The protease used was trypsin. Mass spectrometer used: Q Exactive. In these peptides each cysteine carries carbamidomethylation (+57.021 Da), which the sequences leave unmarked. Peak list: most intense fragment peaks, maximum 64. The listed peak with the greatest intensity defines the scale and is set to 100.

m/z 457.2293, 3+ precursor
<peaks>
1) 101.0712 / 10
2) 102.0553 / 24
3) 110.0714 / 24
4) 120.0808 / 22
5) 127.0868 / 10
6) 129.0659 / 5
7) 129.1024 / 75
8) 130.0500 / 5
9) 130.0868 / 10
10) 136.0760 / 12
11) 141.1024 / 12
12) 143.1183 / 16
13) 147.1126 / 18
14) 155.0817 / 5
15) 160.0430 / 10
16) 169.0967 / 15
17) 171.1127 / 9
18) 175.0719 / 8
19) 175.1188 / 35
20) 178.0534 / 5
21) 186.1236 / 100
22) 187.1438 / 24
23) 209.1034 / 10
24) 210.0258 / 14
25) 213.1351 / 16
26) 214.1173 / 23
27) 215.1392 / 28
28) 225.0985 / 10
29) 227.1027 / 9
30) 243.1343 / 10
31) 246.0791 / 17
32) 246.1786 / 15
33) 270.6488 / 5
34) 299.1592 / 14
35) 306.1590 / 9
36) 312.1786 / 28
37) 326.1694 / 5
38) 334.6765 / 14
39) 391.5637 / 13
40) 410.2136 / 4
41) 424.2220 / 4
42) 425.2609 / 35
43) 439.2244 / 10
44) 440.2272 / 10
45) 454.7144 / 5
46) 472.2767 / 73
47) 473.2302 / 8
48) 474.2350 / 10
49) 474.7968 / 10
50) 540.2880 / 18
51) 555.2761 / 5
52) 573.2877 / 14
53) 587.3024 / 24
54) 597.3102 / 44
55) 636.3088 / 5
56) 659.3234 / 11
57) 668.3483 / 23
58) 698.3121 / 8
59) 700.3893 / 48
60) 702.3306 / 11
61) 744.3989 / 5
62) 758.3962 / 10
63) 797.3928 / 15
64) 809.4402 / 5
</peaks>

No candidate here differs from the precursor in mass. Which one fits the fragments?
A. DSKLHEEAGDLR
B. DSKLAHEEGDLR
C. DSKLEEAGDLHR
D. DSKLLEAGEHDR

Candidate C.

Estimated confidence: confident
Peaks accounted for:
  102.06 Imm-E
  110.07 Imm-H
  175.07 a2
  175.12 y1
  213.14 y3²⁺
  270.65 y4²⁺
  299.16 y5²⁺
  312.18 y2
  334.68 y6²⁺
  425.26 y3
  454.71 y8-H2O²⁺
  540.29 y4
  555.28 b5-H2O
  573.29 b5
  597.31 y5
  668.35 y6
  702.33 b6
  797.39 y7